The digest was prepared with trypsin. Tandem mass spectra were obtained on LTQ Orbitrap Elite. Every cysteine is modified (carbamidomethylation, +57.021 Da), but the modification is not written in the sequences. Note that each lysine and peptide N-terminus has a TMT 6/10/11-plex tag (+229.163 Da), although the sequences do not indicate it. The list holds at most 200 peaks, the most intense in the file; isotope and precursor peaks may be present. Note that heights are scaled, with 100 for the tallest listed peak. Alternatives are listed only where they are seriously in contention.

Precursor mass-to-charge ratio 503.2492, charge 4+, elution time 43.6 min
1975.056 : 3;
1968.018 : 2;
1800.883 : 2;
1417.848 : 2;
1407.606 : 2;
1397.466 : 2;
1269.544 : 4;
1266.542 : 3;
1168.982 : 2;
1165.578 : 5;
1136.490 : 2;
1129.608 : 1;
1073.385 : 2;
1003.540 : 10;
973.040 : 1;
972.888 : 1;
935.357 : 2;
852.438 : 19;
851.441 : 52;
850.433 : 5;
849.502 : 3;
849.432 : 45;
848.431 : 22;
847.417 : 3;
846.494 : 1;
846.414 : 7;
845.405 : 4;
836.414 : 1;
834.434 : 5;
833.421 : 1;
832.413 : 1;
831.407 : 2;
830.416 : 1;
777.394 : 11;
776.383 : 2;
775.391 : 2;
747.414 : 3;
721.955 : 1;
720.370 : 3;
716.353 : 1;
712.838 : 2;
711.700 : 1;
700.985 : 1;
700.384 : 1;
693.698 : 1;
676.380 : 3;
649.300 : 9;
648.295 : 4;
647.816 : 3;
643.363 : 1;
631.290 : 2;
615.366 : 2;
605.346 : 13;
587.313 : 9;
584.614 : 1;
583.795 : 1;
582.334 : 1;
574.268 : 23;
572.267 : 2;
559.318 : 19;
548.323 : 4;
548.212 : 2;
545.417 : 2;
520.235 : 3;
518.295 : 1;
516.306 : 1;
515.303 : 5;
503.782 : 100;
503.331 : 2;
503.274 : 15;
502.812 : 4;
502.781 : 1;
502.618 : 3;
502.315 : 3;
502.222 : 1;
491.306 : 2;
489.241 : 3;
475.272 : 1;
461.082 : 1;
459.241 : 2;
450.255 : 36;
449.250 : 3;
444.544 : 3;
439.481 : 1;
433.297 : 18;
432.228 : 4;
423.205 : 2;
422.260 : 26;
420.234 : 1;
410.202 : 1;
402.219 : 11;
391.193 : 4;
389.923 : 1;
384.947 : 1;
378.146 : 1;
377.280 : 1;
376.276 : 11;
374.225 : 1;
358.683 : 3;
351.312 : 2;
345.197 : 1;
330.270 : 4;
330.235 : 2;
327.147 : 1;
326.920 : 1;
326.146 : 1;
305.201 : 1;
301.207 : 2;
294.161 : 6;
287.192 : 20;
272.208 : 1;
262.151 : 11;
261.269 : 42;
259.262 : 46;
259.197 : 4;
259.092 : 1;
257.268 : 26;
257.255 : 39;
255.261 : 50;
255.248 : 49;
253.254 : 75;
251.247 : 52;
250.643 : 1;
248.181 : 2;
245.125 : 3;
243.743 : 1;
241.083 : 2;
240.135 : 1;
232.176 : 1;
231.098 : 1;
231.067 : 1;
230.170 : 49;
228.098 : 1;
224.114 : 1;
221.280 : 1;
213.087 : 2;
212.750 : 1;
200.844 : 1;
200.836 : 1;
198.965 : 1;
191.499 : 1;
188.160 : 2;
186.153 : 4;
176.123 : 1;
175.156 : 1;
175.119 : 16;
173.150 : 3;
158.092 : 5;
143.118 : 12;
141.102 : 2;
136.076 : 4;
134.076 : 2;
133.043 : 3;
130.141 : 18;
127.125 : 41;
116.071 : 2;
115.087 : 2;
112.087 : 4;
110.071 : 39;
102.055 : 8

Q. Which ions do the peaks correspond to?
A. 175.119 -> y1 +R; 262.151 -> y2 +S; 391.193 -> y3 +E; 520.235 -> y4 +E; 648.295 -> y5 +Q; 1165.578 -> y7 +CK; 647.816 -> y8^2 +E; 287.192 -> b1 +G; 450.255 -> b2 +Y; 587.313 -> b3 +H; 294.161 -> b3^2; 716.353 -> b4 +E; 358.683 -> b4^2; 845.405 -> b5 +E; 423.205 -> b5^2; 158.092 -> y1-NH3; 245.125 -> y2-NH3; 502.222 -> y4-H2O; 259.197 -> a1; 422.260 -> a2; 559.318 -> a3; 615.366 -> internal KQE; 776.383 -> internal EECK; 102.055 -> immonium E; 110.071 -> immonium H; 112.087 -> immonium R-NH3; 133.043 -> immonium C(cam); 136.076 -> immonium Y; 230.170 -> intact tag; 127.125 -> reporter; 130.141 -> reporter; 176.123 -> y1 13C

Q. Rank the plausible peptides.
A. GYHEECKQEESR (confidence 99%)

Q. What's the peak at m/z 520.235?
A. The peak at m/z 520.235 is assigned to y4, which represents the last 4 residues (EESR), charge 1+.